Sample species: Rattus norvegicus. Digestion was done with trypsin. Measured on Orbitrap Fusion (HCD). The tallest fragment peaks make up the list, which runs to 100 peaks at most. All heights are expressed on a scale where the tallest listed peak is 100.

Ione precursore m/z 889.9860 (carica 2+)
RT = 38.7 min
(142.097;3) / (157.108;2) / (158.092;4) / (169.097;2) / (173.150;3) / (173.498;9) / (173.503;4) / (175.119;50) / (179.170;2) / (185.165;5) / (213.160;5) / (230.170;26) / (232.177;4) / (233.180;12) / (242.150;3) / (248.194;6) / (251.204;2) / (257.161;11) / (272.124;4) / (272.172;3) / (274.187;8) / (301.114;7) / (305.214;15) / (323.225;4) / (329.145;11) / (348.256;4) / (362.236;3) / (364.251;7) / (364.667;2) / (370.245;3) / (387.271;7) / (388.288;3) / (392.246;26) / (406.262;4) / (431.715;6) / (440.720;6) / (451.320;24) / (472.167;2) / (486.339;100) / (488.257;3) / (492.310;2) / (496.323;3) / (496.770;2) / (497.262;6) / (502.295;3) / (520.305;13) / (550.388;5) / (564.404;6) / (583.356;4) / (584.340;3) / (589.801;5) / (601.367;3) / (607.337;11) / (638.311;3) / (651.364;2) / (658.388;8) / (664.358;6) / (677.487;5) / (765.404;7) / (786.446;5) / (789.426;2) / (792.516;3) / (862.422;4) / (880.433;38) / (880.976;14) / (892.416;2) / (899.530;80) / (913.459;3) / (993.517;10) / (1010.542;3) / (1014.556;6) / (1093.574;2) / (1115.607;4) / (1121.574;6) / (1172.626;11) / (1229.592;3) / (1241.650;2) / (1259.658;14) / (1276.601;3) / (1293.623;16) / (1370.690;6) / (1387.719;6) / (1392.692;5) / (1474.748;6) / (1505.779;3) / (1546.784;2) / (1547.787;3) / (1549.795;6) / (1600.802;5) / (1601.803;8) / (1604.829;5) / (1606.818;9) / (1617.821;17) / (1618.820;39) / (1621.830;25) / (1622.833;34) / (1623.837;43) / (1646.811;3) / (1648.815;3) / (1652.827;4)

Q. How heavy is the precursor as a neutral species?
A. The calculation (m/z − 1.00728) × 2 returns 1777.957 Da.

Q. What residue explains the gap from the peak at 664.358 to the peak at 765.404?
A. Difference 101.046, in line with threonine (T) (residue mass 101.048).

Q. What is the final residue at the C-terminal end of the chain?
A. Arginine (R)

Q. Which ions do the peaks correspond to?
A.
- y(1), 175.119
- y(2), 274.187
- y(3), 387.271
- y(4), 486.339
- y(5), 601.367
- y(6), 658.388
- y(7), 786.446
- y(8), 899.530
- y(9), 1014.556
- y(10), 1115.607
- y(11), 1172.626
- y(12), 1259.658
- y(13), 1387.719
- b(1), 392.246
- b(2), 520.305
- b(3), 607.337
- b(4), 664.358
- b(5), 765.404
- b(6), 880.433
- b(7), 993.517
- b(8), 1121.574
- b(10), 1293.623
- b(11), 1392.692
- b(12), 1505.779
- y(1)-H2O, 157.108
- y(1)-NH3, 158.092
- y(2)-NH3, 257.161
- y(3)-NH3, 370.245
- y(5)-H2O, 583.356
- y(5)-NH3, 584.340
- y(12)-H2O, 1241.650
- y(13)-NH3, 1370.690
- b(2)-H2O, 502.295
- b(6)-H2O, 862.422
- b(10)-NH3, 1276.601
- a(1), 364.251
- a(2), 492.310
- a(8), 1093.574
- precursor-H2O++, 880.976
- internal VI-CO, 185.165
- internal VI, 213.160
- internal LQ, 242.150
- internal GDV, 272.124
- internal QGD, 301.114
- cleaved tag, 305.214

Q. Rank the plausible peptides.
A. (tmtpro)-SQSGTDLQGDVIVR (confidence 99%)

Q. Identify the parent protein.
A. Unconventional myosin-IXa (Myo9a, Q9Z1N3), residues 1241 to 1254.

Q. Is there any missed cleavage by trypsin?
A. No.

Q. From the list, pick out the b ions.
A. b1, b2, b3, b4, b5, b6, b7, b8, b10, b11 and b12.

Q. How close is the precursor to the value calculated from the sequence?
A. From the calculated m/z, 889.9820, an error of +4.5 ppm follows.